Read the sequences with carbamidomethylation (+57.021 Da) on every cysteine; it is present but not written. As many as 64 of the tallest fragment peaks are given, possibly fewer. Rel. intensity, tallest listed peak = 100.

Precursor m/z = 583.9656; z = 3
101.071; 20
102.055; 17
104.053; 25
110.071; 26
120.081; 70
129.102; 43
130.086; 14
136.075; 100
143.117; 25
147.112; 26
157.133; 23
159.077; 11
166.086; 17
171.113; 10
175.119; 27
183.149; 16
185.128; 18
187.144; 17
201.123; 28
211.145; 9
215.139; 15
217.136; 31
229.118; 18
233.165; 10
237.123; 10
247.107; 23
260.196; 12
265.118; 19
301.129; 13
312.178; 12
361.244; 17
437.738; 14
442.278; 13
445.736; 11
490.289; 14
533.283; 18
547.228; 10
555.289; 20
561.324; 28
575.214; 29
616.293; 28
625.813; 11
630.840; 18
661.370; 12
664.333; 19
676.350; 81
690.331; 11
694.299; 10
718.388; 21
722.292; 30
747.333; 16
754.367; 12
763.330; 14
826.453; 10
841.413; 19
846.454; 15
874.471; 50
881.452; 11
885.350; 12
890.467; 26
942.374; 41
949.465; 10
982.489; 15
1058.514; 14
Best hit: DKDSVAM(+15.99)LPIMEGSLK, probability 90%
Molecular formula: C74H128N18O26S2; Monoisotopic mass: 1748.8689 Da; Cleavages seen: 6 of 15; Neutral mass: 1748.875 Da
Explained peaks:
  874.471 y8
  129.102 y1-H2O
  616.293 b6
  147.112 y1
  104.053 imm. M
  664.333 y6
  102.055 imm. E
  437.738 y8²⁺
  763.330 b7
  130.086 y1-NH3
  260.196 y2
Likely co-fragmented peptide: EYYHFYGLDAETLK/3 at m/z 583.61, with y3 361.244, y4 490.289, y5 561.324, y6 676.350, y8 846.454

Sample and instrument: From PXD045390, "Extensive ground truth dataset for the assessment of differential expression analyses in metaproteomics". Digestion was done with trypsin. Spectra were acquired by HCD fragmentation; the instrument was Orbitrap Exploris 480.